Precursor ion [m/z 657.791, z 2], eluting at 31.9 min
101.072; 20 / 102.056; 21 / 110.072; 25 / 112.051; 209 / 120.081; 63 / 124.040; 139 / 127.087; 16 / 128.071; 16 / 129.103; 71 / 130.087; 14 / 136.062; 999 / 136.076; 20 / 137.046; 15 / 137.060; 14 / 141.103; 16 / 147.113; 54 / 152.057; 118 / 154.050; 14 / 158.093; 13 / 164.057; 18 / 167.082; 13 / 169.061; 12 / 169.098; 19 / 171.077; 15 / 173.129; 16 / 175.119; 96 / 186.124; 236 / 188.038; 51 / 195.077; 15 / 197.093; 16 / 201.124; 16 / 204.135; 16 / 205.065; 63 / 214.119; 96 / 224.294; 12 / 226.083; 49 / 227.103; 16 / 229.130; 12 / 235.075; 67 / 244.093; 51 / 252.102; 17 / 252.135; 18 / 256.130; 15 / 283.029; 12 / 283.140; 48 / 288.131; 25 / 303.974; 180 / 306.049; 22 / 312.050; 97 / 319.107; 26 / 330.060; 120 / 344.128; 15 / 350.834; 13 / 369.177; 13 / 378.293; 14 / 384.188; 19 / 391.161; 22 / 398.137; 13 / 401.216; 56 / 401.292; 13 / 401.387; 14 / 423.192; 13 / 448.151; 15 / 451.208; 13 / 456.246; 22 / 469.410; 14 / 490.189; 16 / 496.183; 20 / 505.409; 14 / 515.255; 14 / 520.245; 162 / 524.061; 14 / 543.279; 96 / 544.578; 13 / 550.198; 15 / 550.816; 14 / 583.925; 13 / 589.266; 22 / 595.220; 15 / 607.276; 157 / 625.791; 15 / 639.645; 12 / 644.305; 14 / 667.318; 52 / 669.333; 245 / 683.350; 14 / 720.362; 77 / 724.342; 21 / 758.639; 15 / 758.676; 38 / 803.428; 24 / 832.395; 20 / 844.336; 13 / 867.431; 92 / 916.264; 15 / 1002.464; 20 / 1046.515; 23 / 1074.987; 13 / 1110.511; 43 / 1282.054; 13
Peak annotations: 520.245 y4; 607.276 y5; 543.279 y5-CH4SO; 867.431 y7; 720.362 y6; 129.103 y1-H2O; 205.065 b2; 120.081 Imm-F; 147.113 y1; 1110.511 y9; 319.107 b3; 803.428 y7-CH4SO; 1046.515 y9-CH4SO; 456.246 y4-CH4SO; 589.266 y5-H2O; 102.056 Imm-E; 448.151 b4; 595.220 b5; 625.791 precursor-CH4SO++; 644.305 b6-CH4SO; 130.087 y1-NH3; 423.192 y3
Putative peptide: GM(ox)NEFISPM(ox)EK
ID confidence: 0.99
Competing matches: none
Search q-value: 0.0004 | Protein's organism: Mus musculus | Observed mass: 1313.567 Da

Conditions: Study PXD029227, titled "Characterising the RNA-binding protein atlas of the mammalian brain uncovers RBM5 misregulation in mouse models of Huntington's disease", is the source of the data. Species: Mus musculus. Conditions of this sample: material: brain hemisphere dissociated cells; genotype: wild type (R6/2 littermate); treatment: UV cross-linked (254 nm); extract: oligo(dT) pull-down of RNA-bound peptides; method: Q Exactive HF, C18 nanoLC, DDA. Protein cleavage by trypsin. Precursors were fragmented using HCD.